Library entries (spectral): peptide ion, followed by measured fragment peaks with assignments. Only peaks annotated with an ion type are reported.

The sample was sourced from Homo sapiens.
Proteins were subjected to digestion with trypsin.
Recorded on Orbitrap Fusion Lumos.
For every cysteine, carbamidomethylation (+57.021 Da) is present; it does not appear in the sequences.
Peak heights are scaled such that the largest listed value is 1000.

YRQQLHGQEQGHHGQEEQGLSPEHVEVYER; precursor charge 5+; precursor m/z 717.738
	110.07: 1000 (imm. H)
	175.12: 238 (y1)
	227.10: 194 (int(PE))
	413.72: 345 (b6++)
	466.24: 423 (y7++)
	533.92: 188 (b13+++)
	552.93: 170 (b14+++)
	566.30: 250 (y4)
	579.28: 448 (y9++)
	595.62: 216 (b15+++)
	622.80: 229 (y10++)
	623.30: 239 (y10++ M+1)
	638.63: 255 (b16+++)
	681.65: 321 (b17+++)
	689.37: 200 (b5)
	691.35: 193 (int(PEHVEV))
	695.34: 772 (y5)
	707.85: 162 (y12++)
	708.34: 399 (y18+++)
	714.34: 456 (precursor-NH3^5)
	723.33: 159 (b12-NH3++)
	724.33: 193 (b18+++)
	731.85: 275 (b12++)
	732.35: 320 (b12++ M+1)
	743.34: 651 (b19+++)
	794.40: 690 (y6)
	800.39: 160 (b13++)
	931.45: 361 (y7)
	1060.51: 201 (y8)
	1157.56: 456 (y9)
	1206.07: 174 (b21-NH3++)
	1244.57: 159 (y10)
Estimated confidence: 0.99

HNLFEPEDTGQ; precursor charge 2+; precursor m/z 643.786
	102.05: 98 (imm. E)
	110.07: 244 (imm. H)
	130.05: 277 (y1-NH3)
	147.08: 556 (y1)
	187.07: 267 (y2-NH3)
	204.10: 434 (y2)
	252.11: 333 (b2)
	305.15: 157 (y3)
	342.13: 146 (int(PED))
	347.18: 171 (b3-H2O)
	365.19: 244 (b3)
	443.18: 100 (int(PEDT))
	512.27: 224 (b4)
	628.26: 105 (y6-H2O)
	641.31: 1000 (b5)
	646.27: 548 (y6)
	867.40: 124 (b7)
	982.43: 167 (b8)
	1083.49: 207 (b9)
	1140.50: 119 (b10)
Estimated confidence: 0.99

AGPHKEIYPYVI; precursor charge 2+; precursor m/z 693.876
	101.07: 168 (a2)
	102.05: 151 (imm. E)
	110.07: 215 (imm. H)
	129.07: 128 (b2)
	132.10: 137 (y1)
	136.08: 520 (imm. Y)
	231.17: 360 (y2)
	360.19: 352 (int(PYV))
	448.73: 128 (b8++)
	488.25: 139 (b9-H2O++)
	491.28: 287 (b5)
	497.26: 648 (b9++)
	578.80: 650 (b10++)
	620.32: 164 (b6)
	628.33: 284 (b11++)
	733.40: 343 (b7)
	868.47: 163 (a8)
	896.47: 1000 (b8)
	1156.58: 572 (b10)
Estimated confidence: 0.99

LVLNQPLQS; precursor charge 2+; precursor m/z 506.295
	101.07: 427 (imm. Q)
	106.05: 195 (y1)
	183.15: 182 (int(PL-CO))
	185.17: 728 (a2)
	211.14: 157 (int(PL))
	213.16: 638 (b2)
	216.10: 567 (y2-H2O)
	217.08: 439 (y2-NH3)
	228.13: 177 (int(LN))
	234.11: 540 (y2)
	242.15: 115 (int(LQ))
	243.11: 157 (int(NQ))
	326.24: 106 (b3)
	339.20: 495 (int(QPL))
	356.19: 375 (int(LNQ))
	426.24: 109 (y4-H2O)
	427.22: 184 (y4-NH3)
	440.29: 118 (b4)
	444.25: 729 (y4)
	453.25: 80 (int(LNQP))
	455.26: 153 (int(VLNQ))
	551.32: 231 (b5-NH3)
	568.35: 1000 (b5)
	572.30: 64 (y5)
	648.37: 148 (b6-NH3)
	665.40: 293 (b6)
	761.46: 124 (b7-NH3)
	778.49: 265 (b7)
	781.42: 109 (y7-H2O)
	799.43: 61 (y7)
Estimated confidence: 0.99

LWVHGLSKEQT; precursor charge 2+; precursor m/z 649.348
	101.07: 160 (imm. Q)
	102.06: 193 (y1-H2O)
	110.07: 383 (imm. H)
	159.09: 108 (imm. W)
	230.12: 220 (y2-H2O)
	231.10: 120 (y2-NH3)
	248.12: 119 (y2)
	272.18: 332 (a2)
	300.17: 1000 (b2)
	399.24: 123 (b3)
	450.23: 668 (y8++)
	499.77: 319 (y9++)
	536.30: 165 (b4)
	589.82: 237 (b10++)
	592.29: 188 (y5)
	592.81: 124 (y10++)
	593.31: 176 (b5)
	640.34: 142 (precursor-H2O++)
	640.85: 198 (precursor-H2O++ M+1)
	705.38: 101 (y6)
	706.41: 163 (b6)
	762.40: 580 (y7)
	793.43: 100 (b7)
	899.46: 600 (y8)
	998.53: 324 (y9)
	1032.56: 190 (b9-H2O)
Estimated confidence: 0.99